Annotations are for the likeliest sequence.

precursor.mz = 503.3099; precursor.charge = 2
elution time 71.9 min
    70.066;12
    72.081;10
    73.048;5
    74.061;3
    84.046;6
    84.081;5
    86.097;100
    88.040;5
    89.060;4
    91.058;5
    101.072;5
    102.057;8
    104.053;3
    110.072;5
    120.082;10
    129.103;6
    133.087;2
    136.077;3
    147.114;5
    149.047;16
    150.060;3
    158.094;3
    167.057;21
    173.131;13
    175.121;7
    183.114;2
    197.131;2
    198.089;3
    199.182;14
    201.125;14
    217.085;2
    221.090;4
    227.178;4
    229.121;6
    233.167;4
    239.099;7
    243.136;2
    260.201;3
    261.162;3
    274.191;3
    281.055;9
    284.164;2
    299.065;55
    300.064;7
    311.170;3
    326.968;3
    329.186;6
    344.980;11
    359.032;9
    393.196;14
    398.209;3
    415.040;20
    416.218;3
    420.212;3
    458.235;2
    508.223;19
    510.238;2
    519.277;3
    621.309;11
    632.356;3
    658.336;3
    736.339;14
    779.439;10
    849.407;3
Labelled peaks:
ion	m/z
y1	147.114
y4	420.212
y5	519.277
y6	632.356
y7	779.439
b2	227.178
y1-H2O	129.103
a2	199.182
Imm-V	72.081
Imm-K-NH3	84.081
Imm-L/I	86.097
Imm-D	88.040
Imm-F	120.082
Candidate sequences:
- LIFLVDASK - 70%
- another sequence or form - 30%

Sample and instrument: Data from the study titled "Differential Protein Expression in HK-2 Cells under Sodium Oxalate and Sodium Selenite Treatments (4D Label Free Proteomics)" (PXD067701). The analysed material came from Homo sapiens. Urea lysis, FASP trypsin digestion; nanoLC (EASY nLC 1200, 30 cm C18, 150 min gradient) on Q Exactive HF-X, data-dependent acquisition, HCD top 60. Sample details: strain: HK-2; material: cells. The digesting enzyme was trypsin. Frag. method: HCD.